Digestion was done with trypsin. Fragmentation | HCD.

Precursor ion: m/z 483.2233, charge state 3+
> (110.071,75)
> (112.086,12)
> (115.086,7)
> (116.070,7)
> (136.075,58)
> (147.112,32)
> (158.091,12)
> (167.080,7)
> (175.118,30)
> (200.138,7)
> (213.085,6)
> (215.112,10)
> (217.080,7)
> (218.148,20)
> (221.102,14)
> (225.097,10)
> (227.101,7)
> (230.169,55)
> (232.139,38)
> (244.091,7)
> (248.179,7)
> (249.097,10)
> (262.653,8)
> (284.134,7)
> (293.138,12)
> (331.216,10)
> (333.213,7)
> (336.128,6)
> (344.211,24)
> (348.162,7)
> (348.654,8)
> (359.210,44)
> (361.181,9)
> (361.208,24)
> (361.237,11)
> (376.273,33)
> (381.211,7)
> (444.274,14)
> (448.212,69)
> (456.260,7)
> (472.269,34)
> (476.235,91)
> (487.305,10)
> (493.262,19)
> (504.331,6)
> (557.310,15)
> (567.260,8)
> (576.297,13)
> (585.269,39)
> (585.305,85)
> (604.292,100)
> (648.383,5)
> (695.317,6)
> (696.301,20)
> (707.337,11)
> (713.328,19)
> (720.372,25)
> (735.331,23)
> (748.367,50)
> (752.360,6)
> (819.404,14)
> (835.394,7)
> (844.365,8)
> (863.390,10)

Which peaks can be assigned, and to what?
175.12 is y1, 232.14 is y2, 361.18 is y3, 448.21 is y4, 585.27 is y5, 293.14 is y5^2, 713.33 is y6, 844.37 is y7, 361.21 is b1, 476.24 is b2, 604.29 is b3, 735.33 is b4, 863.39 is b5, 158.09 is y1-17, 215.11 is y2-17, 567.26 is y5-18, 284.13 is y5-18^2, 695.32 is y6-18, 696.30 is y6-17, 348.16 is y6-18^2, 348.65 is y6-17^2, 333.21 is a1, 576.30 is a3, 707.34 is a4, 835.39 is a5, 217.08 is internal-SE, 225.10 is internal-HS, 244.09 is internal-DQ, 110.07 is immonium H, 112.09 is immonium R-17, 230.17 is tag ion

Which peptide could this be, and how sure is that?
[TMT6plex]-MDQMQHSEGR (0.99)